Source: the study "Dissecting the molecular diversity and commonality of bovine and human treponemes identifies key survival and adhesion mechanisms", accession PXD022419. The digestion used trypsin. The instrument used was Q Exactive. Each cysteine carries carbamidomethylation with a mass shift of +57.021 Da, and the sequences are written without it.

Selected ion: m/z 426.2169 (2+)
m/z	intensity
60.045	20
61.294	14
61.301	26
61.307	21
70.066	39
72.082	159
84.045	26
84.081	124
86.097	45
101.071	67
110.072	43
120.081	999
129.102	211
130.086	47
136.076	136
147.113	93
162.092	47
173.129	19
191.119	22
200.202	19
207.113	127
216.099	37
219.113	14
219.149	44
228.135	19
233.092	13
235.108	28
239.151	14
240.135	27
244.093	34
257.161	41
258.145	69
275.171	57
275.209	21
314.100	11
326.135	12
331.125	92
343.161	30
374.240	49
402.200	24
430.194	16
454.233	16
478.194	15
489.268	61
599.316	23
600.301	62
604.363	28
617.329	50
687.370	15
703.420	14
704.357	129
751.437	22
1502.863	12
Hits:
* FSQDVQK: high
Chemical formula: C37H58N10O13
Intensity explained: 79%
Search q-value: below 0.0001
Observed mass: 850.419 Da
Residues the ladder does not order: none
Assigned peaks:
60.045	20	imm S
61.294	14	n/a
61.301	26	n/a
61.307	21	n/a
70.066	39	n/a
72.082	159	imm V
84.045	26	imm Q-NH3
84.081	124	imm K-NH3
86.097	45	n/a
101.071	67	imm Q
110.072	43	n/a
120.081	999	imm F
129.102	211	y1-H2O
130.086	47	y1-NH3
136.076	136	n/a
147.113	93	y1
162.092	47	n/a
173.129	19	n/a
191.119	22	n/a
200.202	19	n/a
207.113	127	a2
216.099	37	internal SQ
219.113	14	n/a
219.149	44	n/a
228.135	19	internal VQ
233.092	13	n/a
235.108	28	b2
239.151	14	n/a
240.135	27	n/a
244.093	34	internal QD
257.161	41	y2-H2O
258.145	69	y2-NH3
275.171	57	y2
275.209	21	n/a
314.100	11	n/a
326.135	12	n/a
331.125	92	internal SQD
343.161	30	internal QDV
374.240	49	y3
402.200	24	n/a
430.194	16	internal SQDV
454.233	16	n/a
478.194	15	b4
489.268	61	y4
599.316	23	y5-H2O
600.301	62	y5-NH3
604.363	28	n/a
617.329	50	y5
687.370	15	n/a
703.420	14	n/a
704.357	129	y6
751.437	22	n/a
1502.863	12	n/a